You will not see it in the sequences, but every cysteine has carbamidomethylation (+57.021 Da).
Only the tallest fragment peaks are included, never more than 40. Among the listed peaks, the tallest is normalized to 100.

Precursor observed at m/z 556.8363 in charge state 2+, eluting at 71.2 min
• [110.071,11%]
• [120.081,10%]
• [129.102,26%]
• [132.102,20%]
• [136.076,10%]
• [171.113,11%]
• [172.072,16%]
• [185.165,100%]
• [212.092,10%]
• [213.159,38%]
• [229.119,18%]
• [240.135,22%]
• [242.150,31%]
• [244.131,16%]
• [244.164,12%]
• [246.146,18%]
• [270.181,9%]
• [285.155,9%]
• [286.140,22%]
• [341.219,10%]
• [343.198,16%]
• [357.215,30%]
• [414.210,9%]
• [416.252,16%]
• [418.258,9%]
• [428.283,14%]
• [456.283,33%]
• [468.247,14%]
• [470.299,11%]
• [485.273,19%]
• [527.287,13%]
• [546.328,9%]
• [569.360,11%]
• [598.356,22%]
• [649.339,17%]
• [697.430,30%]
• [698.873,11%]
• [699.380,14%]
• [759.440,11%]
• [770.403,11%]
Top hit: VISGVLQLGNI
P(correct): 99%
Modifications: none; Monoisotopic mass: 1111.6601 Da; Mass error: -1.9 ppm; Explained intensity: 60%; Bonds covered: 6 of 10; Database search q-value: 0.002; Protein: Myosin-9 (MYH9, P35579); Species: Homo sapiens; Precursor neutral mass: 1111.658 Da; Termini: one end was not made by the enzyme; Order not shown by the fragments: V1-I2, S3-G4, L6-Q7, L8-G9
Peak annotations:
• [110.071,11%] [unknown]
• [120.081,10%] [unknown]
• [129.102,26%] [unknown]
• [132.102,20%] [y1+]
• [136.076,10%] [unknown]
• [171.113,11%] [internal LG]
• [172.072,16%] [internal GN]
• [185.165,100%] [a2+]
• [212.092,10%] [unknown]
• [213.159,38%] [b2+]
• [229.119,18%] [y2-NH3+]
• [240.135,22%] [unknown]
• [242.150,31%] [internal LQ]
• [244.131,16%] [internal SGV]
• [244.164,12%] [unknown]
• [246.146,18%] [y2+]
• [270.181,9%] [internal GVL]
• [285.155,9%] [y3-H2O+]
• [286.140,22%] [y3-NH3+]
• [341.219,10%] [internal VLQ]
• [343.198,16%] [unknown]
• [357.215,30%] [b4+]
• [414.210,9%] [unknown]
• [416.252,16%] [y4+]
• [418.258,9%] [unknown]
• [428.283,14%] [unknown]
• [456.283,33%] [b5+]
• [468.247,14%] [unknown]
• [470.299,11%] [unknown]
• [485.273,19%] [unknown]
• [527.287,13%] [y5-NH3+]
• [546.328,9%] [unknown]
• [569.360,11%] [unknown]
• [598.356,22%] [unknown]
• [649.339,17%] [unknown]
• [697.430,30%] [b7+]
• [698.873,11%] [unknown]
• [699.380,14%] [unknown]
• [759.440,11%] [unknown]
• [770.403,11%] [unknown]

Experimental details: The material is from Homo sapiens. Experimental condition: material: cell lysate affinity pull-down. The digest was prepared with trypsin. Recorded with HCD fragmentation (instrument: Q Exactive Plus).